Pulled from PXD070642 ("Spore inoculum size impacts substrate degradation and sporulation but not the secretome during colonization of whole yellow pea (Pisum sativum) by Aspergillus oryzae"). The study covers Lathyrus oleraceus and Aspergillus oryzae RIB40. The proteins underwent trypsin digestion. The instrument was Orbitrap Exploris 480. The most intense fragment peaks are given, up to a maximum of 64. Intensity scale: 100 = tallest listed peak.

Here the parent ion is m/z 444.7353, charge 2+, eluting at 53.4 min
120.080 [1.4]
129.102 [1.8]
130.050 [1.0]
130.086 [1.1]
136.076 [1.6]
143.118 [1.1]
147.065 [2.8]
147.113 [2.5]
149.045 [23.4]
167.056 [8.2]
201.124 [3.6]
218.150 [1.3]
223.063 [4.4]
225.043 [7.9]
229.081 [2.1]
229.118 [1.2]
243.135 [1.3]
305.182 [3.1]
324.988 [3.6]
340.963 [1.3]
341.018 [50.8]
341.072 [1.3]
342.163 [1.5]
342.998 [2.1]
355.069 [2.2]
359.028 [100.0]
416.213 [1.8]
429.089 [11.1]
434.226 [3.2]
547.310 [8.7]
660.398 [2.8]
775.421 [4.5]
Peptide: [Acetyl]-ADLIESAK (good, 90%)
Mods: acetylation on the N-terminus | Calculated mass: 887.4600 Da | Precursor mass error: -4.5 ppm | Share of listed intensity explained: 14% | Bonds covered: 7 of 7 | Source protein: Ribose-5-phosphate isomerase (AO090023000209, Q2UI33) | Protein positions: 2-9 | Measured neutral mass: 887.456 Da
Peak annotations:
129.102: y(1)-H2O+
130.086: y(1)-NH3+
147.113: y(1)+
201.124: y(2)-NH3+
218.150: y(2)+
229.081: b(2)+
305.182: y(3)+
342.163: b(3)+
416.213: y(4)-H2O+
434.226: y(4)+
547.310: y(5)+
660.398: y(6)+
775.421: y(7)+